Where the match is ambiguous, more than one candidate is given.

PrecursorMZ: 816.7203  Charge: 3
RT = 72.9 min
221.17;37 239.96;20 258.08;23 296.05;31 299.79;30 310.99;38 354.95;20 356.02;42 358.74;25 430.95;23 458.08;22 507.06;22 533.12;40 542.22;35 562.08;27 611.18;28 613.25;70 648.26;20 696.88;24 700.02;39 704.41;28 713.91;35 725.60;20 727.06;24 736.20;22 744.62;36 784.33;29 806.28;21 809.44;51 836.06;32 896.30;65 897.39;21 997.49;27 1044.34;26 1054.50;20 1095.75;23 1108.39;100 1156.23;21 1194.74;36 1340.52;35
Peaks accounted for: 542.22 -> y4, 613.25 -> y5, 809.44 -> y7, 896.30 -> y8, 1108.39 -> y10, 704.41 -> y13++, 258.08 -> b2, 1340.52 -> b13, 239.96 -> b2-H2O, 897.39 -> y8 M+1
Proposed sequence: EQADSGRPTVVAEPDSPVAGM(ox)YR
ID confidence: good
Mods: oxidation on M21; Molecular formula: C102H162N30O38S; Calculated mass: 2447.1387 Da; Error: +0.2 ppm; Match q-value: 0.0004; Measured neutral mass: 2447.139 Da

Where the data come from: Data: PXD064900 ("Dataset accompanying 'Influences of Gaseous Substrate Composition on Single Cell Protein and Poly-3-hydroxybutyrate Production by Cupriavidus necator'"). Material from Cupriavidus necator H16 was analysed. Cell lysis and trypsin digestion by pressure cycling; nanoLC 240 min on Ultimate 3000 with Orbitrap Fusion Lumos, data-dependent OT-IT acquisition; label-free quantification in Proteome Discoverer. Sample details: strain: H16 (ATCC 17699); material: cell pellet; medium: defined minimal medium DSM 55 modified. Proteins were subjected to digestion with trypsin. Measurements were performed with Orbitrap Fusion Lumos as the instrument. Fragment m/z values are accurate only to about 0.5.